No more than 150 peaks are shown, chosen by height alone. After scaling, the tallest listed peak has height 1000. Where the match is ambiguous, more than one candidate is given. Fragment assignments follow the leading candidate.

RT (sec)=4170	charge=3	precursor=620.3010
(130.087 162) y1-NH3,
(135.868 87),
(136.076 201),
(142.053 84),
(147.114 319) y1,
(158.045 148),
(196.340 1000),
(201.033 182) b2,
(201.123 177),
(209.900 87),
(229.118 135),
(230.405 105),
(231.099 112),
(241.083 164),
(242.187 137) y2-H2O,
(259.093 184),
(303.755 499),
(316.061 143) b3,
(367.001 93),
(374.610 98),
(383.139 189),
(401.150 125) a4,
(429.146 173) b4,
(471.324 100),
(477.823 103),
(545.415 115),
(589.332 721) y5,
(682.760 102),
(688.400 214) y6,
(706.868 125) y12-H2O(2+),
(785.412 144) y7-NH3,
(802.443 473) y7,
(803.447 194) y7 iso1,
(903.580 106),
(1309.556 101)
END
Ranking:
  C[Pyro-carbamidomethyl]GDLEEELKNVTNNLK	0.40

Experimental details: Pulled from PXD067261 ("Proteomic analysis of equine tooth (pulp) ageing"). Sample: Equus caballus. Recorded for this sample: material: dental pulp of cheek tooth; extract: guanidine hydrochloride extract. Cleavage enzyme: trypsin. Instrument for these spectra: Q Exactive HF.